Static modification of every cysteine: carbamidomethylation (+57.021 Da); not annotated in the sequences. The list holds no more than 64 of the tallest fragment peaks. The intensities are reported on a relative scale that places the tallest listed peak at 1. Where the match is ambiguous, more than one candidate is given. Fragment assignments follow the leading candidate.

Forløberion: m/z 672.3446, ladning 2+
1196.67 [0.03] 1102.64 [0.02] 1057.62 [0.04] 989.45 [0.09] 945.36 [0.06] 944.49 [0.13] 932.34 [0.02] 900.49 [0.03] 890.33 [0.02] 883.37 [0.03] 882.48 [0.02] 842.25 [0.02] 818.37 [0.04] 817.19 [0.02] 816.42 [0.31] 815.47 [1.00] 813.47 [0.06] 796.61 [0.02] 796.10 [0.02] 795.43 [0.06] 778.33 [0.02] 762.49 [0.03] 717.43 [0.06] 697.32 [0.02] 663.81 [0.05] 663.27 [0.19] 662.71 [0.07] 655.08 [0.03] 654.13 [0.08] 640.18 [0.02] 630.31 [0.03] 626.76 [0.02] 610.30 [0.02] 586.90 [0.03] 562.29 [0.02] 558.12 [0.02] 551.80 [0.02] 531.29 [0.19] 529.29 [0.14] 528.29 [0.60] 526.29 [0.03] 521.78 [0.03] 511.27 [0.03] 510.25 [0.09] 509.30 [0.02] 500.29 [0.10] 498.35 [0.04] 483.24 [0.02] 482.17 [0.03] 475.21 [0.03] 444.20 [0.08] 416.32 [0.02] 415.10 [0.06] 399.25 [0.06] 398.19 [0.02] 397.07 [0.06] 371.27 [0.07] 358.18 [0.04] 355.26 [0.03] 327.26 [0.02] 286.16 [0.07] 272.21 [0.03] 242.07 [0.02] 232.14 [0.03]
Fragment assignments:
y2 232.14
y4 444.20
y5 531.29
y6 630.31
y7 717.43
y8 818.37
y10 989.45
y11 1102.64
y11^2+ 551.80
b3 242.07
b4 355.26
b6 526.29
b9 813.47
b10 900.49
b6-17 509.30
b7-17 610.30
b8-17 697.32
b9-18 795.43
b10-18 882.48
b10-17 883.37
a4 327.26
a6 498.35
precursor-18^2+ 663.27
Top hit: AGILGNTSVSPDGR (secure)
Theoretical neutral mass: 1342.6841 Da
Share of listed intensity explained: 25%
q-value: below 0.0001
Protein match: RRM domain-containing protein (AB1Y20_020629, A0AB34JXX6)

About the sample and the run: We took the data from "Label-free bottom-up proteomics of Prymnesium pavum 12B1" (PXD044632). Sample: Prymnesium parvum. Conditions of this sample: strain: 12B1; material: lyophilized cell pellet; extract: tryptic peptides (urea/SDS lysate). The protein sample was treated with trypsin for digestion. Instrument: Orbitrap Fusion (fragmentation by CID). Fragment masses are of low resolution, good to about 0.5 m/z.